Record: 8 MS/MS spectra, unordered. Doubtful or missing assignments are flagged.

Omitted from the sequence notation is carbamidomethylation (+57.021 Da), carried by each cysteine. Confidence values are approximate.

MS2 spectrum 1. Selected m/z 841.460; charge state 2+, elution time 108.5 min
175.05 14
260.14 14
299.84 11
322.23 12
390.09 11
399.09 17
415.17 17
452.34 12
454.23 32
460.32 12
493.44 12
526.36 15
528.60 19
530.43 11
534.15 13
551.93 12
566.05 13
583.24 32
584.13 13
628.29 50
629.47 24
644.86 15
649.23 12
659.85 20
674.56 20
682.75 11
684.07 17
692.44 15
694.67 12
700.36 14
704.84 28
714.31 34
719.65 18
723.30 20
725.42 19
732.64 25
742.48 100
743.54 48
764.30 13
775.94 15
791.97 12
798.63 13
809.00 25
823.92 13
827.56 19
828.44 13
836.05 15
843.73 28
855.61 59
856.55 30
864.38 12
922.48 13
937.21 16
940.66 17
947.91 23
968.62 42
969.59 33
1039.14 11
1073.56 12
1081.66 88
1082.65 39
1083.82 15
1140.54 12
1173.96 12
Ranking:
1. AVEDSVLLLNPALGDR - secure
Peak identities:
- 742.48: y7+
- 1081.66: y10+
- 855.61: y8+
- 628.29: y6+
- 743.54: y7+ 13C
- 968.62: y9+
- 1082.65: y10+ 13C
- 714.31: b7+
- 969.59: y9+ 13C
- 583.24: b6-H2O+
- 856.55: y8+ 13C
- 629.47: y6+ 13C
- 725.42: y7-NH3+
- 827.56: b8+
- 415.17: b4+
- 940.66: b9+
- 175.05: y1+
- 922.48: b9-H2O+
- 584.13: b6-H2O+ 13C
- 460.32: y4+

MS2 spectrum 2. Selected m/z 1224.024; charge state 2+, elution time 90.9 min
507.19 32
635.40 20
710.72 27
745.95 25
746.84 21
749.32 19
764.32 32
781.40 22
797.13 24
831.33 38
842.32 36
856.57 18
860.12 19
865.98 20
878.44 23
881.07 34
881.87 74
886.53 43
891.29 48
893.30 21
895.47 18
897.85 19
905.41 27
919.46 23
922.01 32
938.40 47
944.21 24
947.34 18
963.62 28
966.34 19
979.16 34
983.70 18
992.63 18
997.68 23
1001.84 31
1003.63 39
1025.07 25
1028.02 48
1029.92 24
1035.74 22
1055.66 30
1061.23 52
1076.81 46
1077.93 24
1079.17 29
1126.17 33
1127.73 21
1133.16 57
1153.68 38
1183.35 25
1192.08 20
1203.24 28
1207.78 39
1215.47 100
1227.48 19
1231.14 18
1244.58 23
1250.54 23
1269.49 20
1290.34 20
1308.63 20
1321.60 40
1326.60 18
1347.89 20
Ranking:
1. QYLM[Oxidation]DNPTFAEDEELQNMDK - favoured
Peak identities:
- 1321.60: y11+
- 979.16: b8+
- 1126.17: b9+
- 507.19: y4+
- 1250.54: y10+
- 878.44: b7+
- 781.40: b6+
- 635.40: y5+
- 860.12: b7-H2O+ or y7-NH3+
- 1326.60: b11+

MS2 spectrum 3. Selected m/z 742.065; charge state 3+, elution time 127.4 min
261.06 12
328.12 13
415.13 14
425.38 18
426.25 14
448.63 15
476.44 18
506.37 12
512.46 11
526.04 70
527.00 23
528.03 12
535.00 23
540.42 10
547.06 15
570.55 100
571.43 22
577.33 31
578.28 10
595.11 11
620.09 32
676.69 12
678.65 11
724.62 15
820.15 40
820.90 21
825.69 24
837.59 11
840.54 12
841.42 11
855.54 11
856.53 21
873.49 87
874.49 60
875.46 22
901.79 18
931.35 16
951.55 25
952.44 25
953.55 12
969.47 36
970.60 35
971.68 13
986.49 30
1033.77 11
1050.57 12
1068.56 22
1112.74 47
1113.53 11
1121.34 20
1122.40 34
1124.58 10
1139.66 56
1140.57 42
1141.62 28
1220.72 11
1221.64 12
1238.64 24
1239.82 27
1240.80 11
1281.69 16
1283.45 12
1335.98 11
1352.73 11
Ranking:
1. QILGQLDGGSVAVLPVIDSTNQ - probable
Peak identities:
- 570.55: b12++
- 873.49: y8+
- 526.04: b11-H2O++
- 874.49: y8+ 13C
- 1139.66: b12+
- 1140.57: b12+ 13C
- 969.47: b10+
- 620.09: b13++
- 986.49: y9+
- 952.44: b10-NH3+
- 951.55: b10-H2O+
- 1238.64: b13+
- 535.00: b11++
- 1068.56: b11+
- 676.69: b14++
- 1050.57: b11-H2O+
- 953.55: b10-NH3+ 13C
- 261.06: y2+
- 540.42: b5+

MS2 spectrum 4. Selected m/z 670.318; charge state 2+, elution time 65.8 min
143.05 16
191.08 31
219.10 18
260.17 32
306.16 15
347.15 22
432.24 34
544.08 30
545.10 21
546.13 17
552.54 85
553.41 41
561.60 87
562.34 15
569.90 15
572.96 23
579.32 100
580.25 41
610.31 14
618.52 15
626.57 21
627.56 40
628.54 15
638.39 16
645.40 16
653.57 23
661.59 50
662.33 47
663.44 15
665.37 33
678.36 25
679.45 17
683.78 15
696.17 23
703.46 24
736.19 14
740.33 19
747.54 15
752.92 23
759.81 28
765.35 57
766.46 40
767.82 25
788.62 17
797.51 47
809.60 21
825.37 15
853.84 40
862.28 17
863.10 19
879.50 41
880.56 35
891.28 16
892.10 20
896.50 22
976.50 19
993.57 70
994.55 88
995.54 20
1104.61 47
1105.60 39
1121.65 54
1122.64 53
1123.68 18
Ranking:
1. SMQNNSVFGDLK - secure
Peak identities:
- 579.32: y5+
- 561.60: y10++
- 993.57: y9+
- 765.35: y7+
- 1121.65: y10+
- 661.59: precursor-H2O++
- 662.33: b6+
- 879.50: y8+
- 580.25: y5+ 13C
- 432.24: y4+
- 260.17: y2+
- 191.08: a2+
- 678.36: y6+
- 347.15: b3+
- 976.50: y9-NH3+
- 219.10: b2+
- 562.34: y5-NH3+
- 663.44: b6+ 13C

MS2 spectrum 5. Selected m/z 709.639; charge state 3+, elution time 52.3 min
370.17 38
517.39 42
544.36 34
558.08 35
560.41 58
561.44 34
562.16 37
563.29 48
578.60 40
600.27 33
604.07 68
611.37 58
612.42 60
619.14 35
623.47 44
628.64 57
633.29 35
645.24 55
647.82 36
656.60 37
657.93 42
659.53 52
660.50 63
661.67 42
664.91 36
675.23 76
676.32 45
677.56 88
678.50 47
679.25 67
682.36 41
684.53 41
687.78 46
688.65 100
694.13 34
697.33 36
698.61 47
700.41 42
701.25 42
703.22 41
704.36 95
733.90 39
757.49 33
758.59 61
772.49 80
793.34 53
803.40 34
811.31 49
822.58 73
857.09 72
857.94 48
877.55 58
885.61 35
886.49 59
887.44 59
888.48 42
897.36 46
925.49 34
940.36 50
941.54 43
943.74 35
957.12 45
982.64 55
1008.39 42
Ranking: no peptide assigned

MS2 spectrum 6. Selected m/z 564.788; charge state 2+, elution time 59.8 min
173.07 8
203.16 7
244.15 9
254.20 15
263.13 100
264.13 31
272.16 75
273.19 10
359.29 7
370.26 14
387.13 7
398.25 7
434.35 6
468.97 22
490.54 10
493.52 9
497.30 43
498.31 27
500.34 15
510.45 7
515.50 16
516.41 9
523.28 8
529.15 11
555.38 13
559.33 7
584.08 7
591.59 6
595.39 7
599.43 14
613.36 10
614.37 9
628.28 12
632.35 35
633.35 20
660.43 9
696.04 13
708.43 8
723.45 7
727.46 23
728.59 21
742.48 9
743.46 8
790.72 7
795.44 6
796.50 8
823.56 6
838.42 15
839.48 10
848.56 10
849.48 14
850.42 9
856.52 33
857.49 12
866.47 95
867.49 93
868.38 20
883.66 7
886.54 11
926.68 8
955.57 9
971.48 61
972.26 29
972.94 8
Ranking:
1. KDPGVPNSAPF - secure
Peak identities:
- 263.13: y2+
- 866.47: b9+
- 497.30: b5+
- 632.35: y6+
- 849.48: b9-NH3+
- 370.26: a4+
- 848.56: b9-H2O+
- 244.15: b2+
- 850.42: b9-NH3+ 13C
- 708.43: b7+
- 398.25: b4+
- 795.44: b8+

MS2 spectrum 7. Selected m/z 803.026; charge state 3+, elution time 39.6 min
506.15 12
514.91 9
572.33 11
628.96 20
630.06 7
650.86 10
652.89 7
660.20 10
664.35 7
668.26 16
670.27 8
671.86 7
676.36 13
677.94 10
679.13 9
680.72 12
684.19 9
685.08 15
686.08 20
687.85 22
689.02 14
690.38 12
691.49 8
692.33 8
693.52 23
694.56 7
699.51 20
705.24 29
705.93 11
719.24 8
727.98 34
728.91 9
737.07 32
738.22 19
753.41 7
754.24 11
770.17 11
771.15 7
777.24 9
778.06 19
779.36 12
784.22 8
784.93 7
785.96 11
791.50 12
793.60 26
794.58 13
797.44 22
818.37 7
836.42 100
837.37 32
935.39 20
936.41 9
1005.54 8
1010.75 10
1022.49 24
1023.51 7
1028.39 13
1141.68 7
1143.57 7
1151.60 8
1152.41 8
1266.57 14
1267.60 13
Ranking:
1. LERPCNGNSLDESVGTEEGSEK - probable
Peak identities:
- 836.42: y8+
- 727.98: b13-H2O++
- 837.37: y8+ 13C
- 737.07: b13++
- 1022.49: y10+
- 693.52: b12++
- 935.39: y9+
- 628.96: b11++
- 1266.57: y12+
- 1028.39: b9+
- 1267.60: y12+ 13C
- 690.38: y13++
- 779.36: y7+
- 514.91: b9++
- 936.41: y9+ 13C
- 1151.60: y11+
- 753.41: b6-NH3+
- 1023.51: y10+ 13C
- 1141.68: b10+
- 818.37: y8-H2O+

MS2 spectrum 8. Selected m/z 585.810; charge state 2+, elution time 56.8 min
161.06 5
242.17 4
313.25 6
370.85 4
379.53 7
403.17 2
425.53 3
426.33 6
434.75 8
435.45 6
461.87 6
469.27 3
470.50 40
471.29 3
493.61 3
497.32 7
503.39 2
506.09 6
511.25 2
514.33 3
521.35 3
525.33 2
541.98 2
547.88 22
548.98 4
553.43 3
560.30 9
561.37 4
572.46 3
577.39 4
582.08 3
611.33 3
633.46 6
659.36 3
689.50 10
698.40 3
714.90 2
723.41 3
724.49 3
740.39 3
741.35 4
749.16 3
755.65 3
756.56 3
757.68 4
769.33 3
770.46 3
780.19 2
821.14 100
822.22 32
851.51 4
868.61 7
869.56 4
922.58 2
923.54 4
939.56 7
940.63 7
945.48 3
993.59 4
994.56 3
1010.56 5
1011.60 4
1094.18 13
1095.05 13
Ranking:
1. LQALANEQAAAA - probable
Peak identities:
- 560.30: y6+
- 868.61: b8+
- 939.56: b9+
- 497.32: b5+
- 426.33: b4+
- 313.25: b3+
- 1010.56: b10+
- 161.06: y2+
- 561.37: y6+ 13C
- 1011.60: b10+ 13C
- 242.17: b2+
- 851.51: b8-NH3+
- 869.56: b8+ 13C
- 993.59: b10-NH3+
- 611.33: b6+
- 740.39: b7+
- 469.27: a5+
- 994.56: b10-NH3+ 13C
- 723.41: b7-NH3+
- 922.58: b9-NH3+

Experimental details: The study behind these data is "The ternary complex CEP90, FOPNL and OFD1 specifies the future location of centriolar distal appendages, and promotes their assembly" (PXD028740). In terms of species, the sample is from Homo sapiens. Sample details: strain: HEK293 Flp-In T-REx; material: centrosome-nucleus complexes; extract: streptavidin pull-down (BioID). Digestion enzyme: trypsin. Note that the data were acquired on Orbitrap Fusion with CID fragmentation. Fragment m/z values are accurate only to about 0.5.